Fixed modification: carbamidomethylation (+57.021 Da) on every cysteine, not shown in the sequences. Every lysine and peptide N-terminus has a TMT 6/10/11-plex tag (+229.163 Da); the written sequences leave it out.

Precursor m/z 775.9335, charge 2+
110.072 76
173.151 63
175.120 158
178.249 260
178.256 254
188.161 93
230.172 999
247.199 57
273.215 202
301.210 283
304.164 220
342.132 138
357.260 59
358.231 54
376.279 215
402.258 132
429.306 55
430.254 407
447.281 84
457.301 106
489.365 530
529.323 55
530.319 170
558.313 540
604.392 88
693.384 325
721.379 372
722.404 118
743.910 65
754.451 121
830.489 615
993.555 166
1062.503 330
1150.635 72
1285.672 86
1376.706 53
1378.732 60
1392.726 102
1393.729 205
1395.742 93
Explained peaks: {"230.17": "tag ion", "273.22": "a1", "301.21": "b1", "342.13": "int. PED", "376.28": "y1", "402.26": "a2", "430.25": "b2", "489.37": "y2", "530.32": "a3", "558.31": "b3", "604.39": "y3", "693.38": "a4", "721.38": "b4", "830.49": "y5", "993.56": "y6", "1062.50": "b7"}
Peptide: AEQYPEDLK [0.99]
PTMs: only the fixed ones
Theoretical neutral mass: 1549.8394 Da
Precursor error: +8.4 ppm
Explained intensity: 68%
Backbone bonds with an ion: 7 of 8
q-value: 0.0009
Source protein: Polyribonucleotide nucleotidyltransferase (pnp, B8FR00)
Precursor neutral mass: 1549.852 Da

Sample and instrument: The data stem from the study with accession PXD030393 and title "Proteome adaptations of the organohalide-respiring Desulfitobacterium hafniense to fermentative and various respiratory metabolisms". Sample source (organism): Desulfitobacterium hafniense DCB-2. The sample: strain: DCB-2; material: cells; extract: OFF-Gel peptide fraction; fraction: 01. Digest: trypsin. The fragmentation method was HCD, and the measurements were made on Orbitrap Fusion Lumos.